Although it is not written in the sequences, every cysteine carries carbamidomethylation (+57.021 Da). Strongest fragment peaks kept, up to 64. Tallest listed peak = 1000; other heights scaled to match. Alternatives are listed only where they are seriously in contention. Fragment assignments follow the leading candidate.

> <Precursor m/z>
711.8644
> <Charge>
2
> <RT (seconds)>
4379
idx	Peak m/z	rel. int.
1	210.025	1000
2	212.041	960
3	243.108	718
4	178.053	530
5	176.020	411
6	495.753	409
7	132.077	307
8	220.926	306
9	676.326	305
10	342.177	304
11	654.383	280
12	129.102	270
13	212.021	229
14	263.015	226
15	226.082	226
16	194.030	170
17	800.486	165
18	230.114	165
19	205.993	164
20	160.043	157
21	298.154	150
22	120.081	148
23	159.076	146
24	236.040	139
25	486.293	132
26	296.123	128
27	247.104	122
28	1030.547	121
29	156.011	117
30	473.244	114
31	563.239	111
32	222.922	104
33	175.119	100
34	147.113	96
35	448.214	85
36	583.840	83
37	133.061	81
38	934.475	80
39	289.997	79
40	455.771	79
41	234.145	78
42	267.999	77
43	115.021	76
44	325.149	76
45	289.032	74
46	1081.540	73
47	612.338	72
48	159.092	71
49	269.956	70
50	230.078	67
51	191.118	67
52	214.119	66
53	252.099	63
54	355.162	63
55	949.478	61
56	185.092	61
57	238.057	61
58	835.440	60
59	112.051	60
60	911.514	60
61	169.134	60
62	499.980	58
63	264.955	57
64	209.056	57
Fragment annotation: 243.108 b2, 342.177 b3, 226.082 b2-NH3, 120.081 imm F, 247.104 y2, 133.061 y1, 934.475 y8, 325.149 b3-NH3, 1081.540 y9, 230.078 y2-NH3
Sequence: NQVFFNKAQVNN
Confidence in the match: fairly confident, 90%
Formula: C63H95N19O19; Monoisotopic mass: 1421.7052 Da; Bond coverage: 5 of 11

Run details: Protease: trypsin. MS instrument: Q Exactive.